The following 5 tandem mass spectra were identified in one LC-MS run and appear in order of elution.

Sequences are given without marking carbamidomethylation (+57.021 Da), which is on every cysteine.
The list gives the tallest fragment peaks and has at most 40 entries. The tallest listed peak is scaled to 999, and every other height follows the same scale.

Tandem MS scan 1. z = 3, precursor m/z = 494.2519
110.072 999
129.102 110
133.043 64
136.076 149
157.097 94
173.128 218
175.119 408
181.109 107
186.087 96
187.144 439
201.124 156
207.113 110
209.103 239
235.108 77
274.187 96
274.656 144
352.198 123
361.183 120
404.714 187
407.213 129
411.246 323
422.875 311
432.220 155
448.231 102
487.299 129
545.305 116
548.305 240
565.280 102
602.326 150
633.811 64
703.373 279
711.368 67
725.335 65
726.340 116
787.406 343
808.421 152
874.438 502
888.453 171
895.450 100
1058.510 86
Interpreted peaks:
* 175.119 = y1
* 274.187 = y2
* 411.246 = y3
* 548.305 = y4
* 274.656 = y4 2+
* 711.368 = y5
* 808.421 = y6
* 404.714 = y6 2+
* 895.450 = y7
* 448.231 = y7 2+
* 1058.510 = y8
* 565.280 = y9 2+
* 633.811 = y10 2+
* 422.875 = y10 3+
* 352.198 = b3
* 187.144 = a2
* 181.109 = int(HA-CO)
* 207.113 = int(AY-CO)
* 209.103 = int(HA)
* 235.108 = int(AY)
* 110.072 = H immonium
* 136.076 = Y immonium
Sequences that fit:
1. TLHAYSPYHHVR	near certain
PTMs: none
Chemical formula: C68H97N21O17
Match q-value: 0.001
Stretches of unproven order: T1-L2

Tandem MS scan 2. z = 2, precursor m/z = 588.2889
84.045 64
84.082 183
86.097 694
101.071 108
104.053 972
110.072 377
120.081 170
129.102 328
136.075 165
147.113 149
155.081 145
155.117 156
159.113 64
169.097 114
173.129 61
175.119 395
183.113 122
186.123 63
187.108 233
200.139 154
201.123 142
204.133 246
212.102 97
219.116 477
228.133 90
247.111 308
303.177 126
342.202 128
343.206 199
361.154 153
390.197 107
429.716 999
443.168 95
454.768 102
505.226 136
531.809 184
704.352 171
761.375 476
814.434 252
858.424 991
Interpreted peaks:
* 175.119 = y1
* 303.177 = y3
* 704.352 = y7
* 761.375 = y8
* 858.424 = y9
* 429.716 = y9 2+
* 187.108 = b2
* 169.097 = b2-H2O
* 159.113 = a2
* 155.081 = int(PG)
* 212.102 = int(PGG)
* 443.168 = int(PGGCA)
* 86.097 = L/I immonium
* 104.053 = M immonium
Sequences that fit:
1. VSMPGGCAIGAR	near certain
PTMs: only the fixed ones
Chemical formula: C47H82N16O15S2
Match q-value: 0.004
Stretches of unproven order: V1-S2, G6-I9, G10-A11

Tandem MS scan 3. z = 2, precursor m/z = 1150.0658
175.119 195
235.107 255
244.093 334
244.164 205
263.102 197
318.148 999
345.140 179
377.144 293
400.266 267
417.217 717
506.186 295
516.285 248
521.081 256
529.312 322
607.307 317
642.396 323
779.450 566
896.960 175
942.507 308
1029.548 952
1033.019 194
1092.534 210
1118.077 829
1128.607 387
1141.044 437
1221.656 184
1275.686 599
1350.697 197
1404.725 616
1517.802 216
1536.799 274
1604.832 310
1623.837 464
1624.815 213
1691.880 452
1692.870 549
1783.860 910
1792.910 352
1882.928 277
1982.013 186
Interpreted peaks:
* 244.164 = y2
* 400.266 = y3
* 529.312 = y4
* 642.396 = y5
* 779.450 = y6
* 942.507 = y7
* 1029.548 = y8
* 1128.607 = y9
* 1275.686 = y10
* 1404.725 = y11
* 1517.802 = y12
* 1604.832 = y13
* 1691.880 = y14
* 1792.910 = y15
* 896.960 = y15 2+
* 263.102 = b2
* 377.144 = b3
* 506.186 = b4
* 235.107 = a2
* 1141.044 = p-NH3 2+
* 244.093 = int(NE)
* 345.140 = int(NET)
* 1692.870 = y14 isotope
Sequences that fit:
1. DFNETSSLEFVSYHLERPK selected as M+1	very likely
PTMs: none
Chemical formula: C103H152N26O34
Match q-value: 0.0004
Stretches of unproven order: D1-F2, P18-K19

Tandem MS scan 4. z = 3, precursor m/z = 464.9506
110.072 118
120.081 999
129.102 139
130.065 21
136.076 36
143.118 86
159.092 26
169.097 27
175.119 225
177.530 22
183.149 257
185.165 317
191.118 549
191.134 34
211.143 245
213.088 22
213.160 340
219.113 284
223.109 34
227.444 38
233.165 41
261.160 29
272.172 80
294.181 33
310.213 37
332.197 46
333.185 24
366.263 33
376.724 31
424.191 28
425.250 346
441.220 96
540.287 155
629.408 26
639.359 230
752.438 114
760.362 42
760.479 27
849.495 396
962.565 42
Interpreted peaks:
* 175.119 = y1
* 441.220 = y3
* 540.287 = y4
* 639.359 = y5
* 752.438 = y6
* 376.724 = y6 2+
* 849.495 = y7
* 425.250 = y7 2+
* 219.113 = b2
* 332.197 = b3
* 424.191 = y3-NH3
* 191.118 = a2
* 183.149 = int(LP-CO)
* 185.165 = int(LV-CO)
* 211.143 = int(LP)
* 213.160 = int(LV)
* 233.165 = int(FL-CO)
* 261.160 = int(FL)
* 310.213 = int(VLP)
* 110.072 = H immonium
* 120.081 = F immonium
Sequences that fit:
1. AFLVLPLVVHER	near certain
PTMs: none
Chemical formula: C67H109N17O15
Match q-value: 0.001
Stretches of unproven order: A1-F2, V4-L5, H10-E11

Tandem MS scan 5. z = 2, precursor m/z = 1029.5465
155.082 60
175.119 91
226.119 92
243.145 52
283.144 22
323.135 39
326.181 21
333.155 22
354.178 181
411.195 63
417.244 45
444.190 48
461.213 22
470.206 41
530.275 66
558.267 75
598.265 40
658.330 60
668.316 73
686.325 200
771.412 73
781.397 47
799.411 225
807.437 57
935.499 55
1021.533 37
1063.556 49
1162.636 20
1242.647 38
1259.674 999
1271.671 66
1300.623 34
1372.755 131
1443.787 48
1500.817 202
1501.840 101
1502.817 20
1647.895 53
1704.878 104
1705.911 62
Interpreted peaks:
* 175.119 = y1
* 417.244 = y3
* 807.437 = y7
* 935.499 = y8
* 1063.556 = y9
* 1162.636 = y10
* 1259.674 = y11
* 1372.755 = y12
* 1443.787 = y13
* 1500.817 = y14
* 1647.895 = y15
* 155.082 = b2
* 226.119 = b3
* 354.178 = b4
* 411.195 = b5
* 558.267 = b6
* 686.325 = b8
* 799.411 = b9
* 1242.647 = y11-NH3
* 598.265 = b7-NH3
* 668.316 = b8-H2O
* 781.397 = b9-H2O
* 326.181 = a4
* 530.275 = a6
* 658.330 = a8
* 771.412 = a9
* 333.155 = int(QGF)
* 461.213 = int(QQGF)
Sequences that fit:
1. PGAQGFGAIPVQQGFSVLER	near certain
PTMs: none
Chemical formula: C93H144N26O27
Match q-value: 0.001
Stretches of unproven order: P1-G2, G14-V17, L18-E19

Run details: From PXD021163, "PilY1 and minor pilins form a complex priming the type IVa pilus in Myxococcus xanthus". Taxon: Myxococcus xanthus DK 1622. Sample conditions: strain: DK1622 derivative. Digestion was done with trypsin. Analysis was carried out on Q Exactive.